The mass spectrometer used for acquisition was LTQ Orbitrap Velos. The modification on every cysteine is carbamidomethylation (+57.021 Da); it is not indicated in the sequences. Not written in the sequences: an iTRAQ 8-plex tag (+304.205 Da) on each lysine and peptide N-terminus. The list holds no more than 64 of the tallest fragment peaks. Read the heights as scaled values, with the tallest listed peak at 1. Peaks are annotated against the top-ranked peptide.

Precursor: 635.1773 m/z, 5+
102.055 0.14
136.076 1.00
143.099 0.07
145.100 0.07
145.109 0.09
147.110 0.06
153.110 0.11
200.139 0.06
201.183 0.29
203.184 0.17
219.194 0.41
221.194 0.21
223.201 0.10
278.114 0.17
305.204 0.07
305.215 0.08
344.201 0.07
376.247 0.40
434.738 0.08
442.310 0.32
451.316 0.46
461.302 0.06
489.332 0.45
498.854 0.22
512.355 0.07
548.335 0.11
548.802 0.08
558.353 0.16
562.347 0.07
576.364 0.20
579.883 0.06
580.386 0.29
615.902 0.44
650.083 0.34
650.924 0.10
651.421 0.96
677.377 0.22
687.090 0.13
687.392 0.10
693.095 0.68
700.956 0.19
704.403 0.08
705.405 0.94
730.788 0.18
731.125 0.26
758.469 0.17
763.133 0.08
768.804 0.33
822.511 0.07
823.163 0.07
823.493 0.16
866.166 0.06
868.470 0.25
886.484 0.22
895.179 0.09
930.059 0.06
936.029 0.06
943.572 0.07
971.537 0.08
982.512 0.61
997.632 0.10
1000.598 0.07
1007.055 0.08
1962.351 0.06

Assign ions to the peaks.
451.316 y1 +K | 442.310 y2^2 +K | 498.854 y3^2 +I | 580.386 y4^2 +Y | 615.902 y5^2 +A | 651.421 y6^2 +A | 700.956 y7^2 +V | 758.469 y8^2 +D | 650.083 y9^3 +K | 693.095 y10^3 +E | 730.788 y11^3 +I | 768.804 y12^3 +N | 823.163 y13^3 +Y | 866.166 y14^3 +E | 895.179 y15^3 +S | 376.247 b1 +A | 489.332 b2 +L | 576.364 b3 +S | 705.405 b4 +E | 868.470 b5 +Y | 982.512 b6 +N | 886.484 b10^2 | 971.537 b12^2 +VA | 1007.055 b13^2 +A | 558.353 b3-H2O | 687.392 b4-H2O | 278.114 YN internal | 548.335 KD internal | 562.347 EK internal | 677.377 EKD internal | 102.055 immonium E | 136.076 immonium Y | 305.215 whole tag | 731.125 y11^3 isotope | 823.493 y13^3 isotope

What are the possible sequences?
ALSEYNIEKDVAAYIKK
Probability: 99%